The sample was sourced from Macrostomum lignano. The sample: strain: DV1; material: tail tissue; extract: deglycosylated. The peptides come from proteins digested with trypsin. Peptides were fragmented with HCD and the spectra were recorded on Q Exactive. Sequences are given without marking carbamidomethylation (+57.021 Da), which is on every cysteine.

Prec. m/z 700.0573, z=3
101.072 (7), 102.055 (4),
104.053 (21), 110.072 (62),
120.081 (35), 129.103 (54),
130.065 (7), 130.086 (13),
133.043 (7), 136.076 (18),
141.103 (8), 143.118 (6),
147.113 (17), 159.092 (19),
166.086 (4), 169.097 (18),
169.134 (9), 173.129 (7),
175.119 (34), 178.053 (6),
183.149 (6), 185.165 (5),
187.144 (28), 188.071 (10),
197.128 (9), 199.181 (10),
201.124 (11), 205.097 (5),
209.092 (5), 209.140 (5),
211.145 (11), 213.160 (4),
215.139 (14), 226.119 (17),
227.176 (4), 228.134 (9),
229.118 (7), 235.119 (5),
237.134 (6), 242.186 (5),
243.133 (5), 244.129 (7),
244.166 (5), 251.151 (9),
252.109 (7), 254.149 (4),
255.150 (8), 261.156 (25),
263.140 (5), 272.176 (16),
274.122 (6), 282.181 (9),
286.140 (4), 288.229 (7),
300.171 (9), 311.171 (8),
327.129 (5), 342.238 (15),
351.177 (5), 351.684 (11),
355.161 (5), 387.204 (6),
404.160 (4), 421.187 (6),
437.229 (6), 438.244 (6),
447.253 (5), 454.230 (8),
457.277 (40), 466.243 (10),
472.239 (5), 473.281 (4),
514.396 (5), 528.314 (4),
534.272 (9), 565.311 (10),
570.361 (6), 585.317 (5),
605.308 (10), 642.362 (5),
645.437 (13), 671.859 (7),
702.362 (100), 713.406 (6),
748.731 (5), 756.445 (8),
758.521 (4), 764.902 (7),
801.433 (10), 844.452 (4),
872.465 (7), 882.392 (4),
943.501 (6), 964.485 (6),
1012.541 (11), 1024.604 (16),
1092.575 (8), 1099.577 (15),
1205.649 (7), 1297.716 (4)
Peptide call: TLNHVLDALDLHWIPVNK (prob. 99%)
Formula: C97H152N26O26
Precursor error: +6.2 ppm
Explained intensity: 35%
Bonds covered: 10 of 17
Observed mass: 2097.150 Da
Peaks accounted for: 110.07 (imm H); 129.10 (y1-H2O); 130.09 (y1-NH3); 147.11 (y1); 159.09 (imm W); 187.14 (a2); 197.13 (b2-H2O); 215.14 (b2); 244.13 (y2-NH3); 261.16 (y2); 311.17 (b3-H2O); 351.18 (int(NHV)); 437.23 (int(LHW)); 438.24 (a4); 447.25 (y7++); 457.28 (y4); 466.24 (b4); 565.31 (b5); 570.36 (y5); 671.86 (b12++); 756.45 (y6); 764.90 (b13++); 1092.58 (b10); 1205.65 (b11)